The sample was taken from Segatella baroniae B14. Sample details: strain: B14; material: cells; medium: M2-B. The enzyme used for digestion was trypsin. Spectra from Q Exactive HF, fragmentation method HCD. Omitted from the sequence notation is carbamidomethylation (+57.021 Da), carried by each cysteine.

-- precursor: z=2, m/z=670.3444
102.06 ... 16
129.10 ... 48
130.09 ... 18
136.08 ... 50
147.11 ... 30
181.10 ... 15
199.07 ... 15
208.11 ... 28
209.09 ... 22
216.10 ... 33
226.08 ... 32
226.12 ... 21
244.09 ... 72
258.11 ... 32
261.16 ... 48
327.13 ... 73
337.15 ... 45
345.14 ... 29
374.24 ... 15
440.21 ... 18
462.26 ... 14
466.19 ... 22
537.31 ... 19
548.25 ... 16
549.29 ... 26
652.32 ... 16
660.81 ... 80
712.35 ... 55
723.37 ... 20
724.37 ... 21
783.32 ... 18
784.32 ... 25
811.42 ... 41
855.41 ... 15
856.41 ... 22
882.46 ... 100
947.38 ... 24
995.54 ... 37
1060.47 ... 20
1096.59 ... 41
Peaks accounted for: 147.11 (y1+ +K); 462.26 (y4+ +SEV); 549.29 (y5+ +S); 712.35 (y6+ +Y); 811.42 (y7+ +V); 882.46 (y8+ +A); 995.54 (y9+ +I); 1096.59 (y10+ +T); 244.09 (b2+ +NE); 345.14 (b3+ +T); 129.10 (y1-H2O+); 130.09 (y1-NH3+); 226.08 (b2-H2O+); 327.13 (b3-H2O+); 440.21 (b4-H2O+); 216.10 (a2+); 102.06 (imm E); 136.08 (imm Y)
Best match: NETIAVYSSEVK (prob. 90%)
Modified residues: none
Molecular formula: C58H94N14O22
Monoisotopic mass: 1338.6667 Da
Precursor mass error: +5.6 ppm
Share of listed intensity explained: 57%
Backbone bonds with an ion: 8 of 11
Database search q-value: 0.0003
Source protein: Sialic acid-specific 9-O-acetylesterase (PBR_0354, D8DY05)
Residues: 441-452
Neutral mass: 1338.674 Da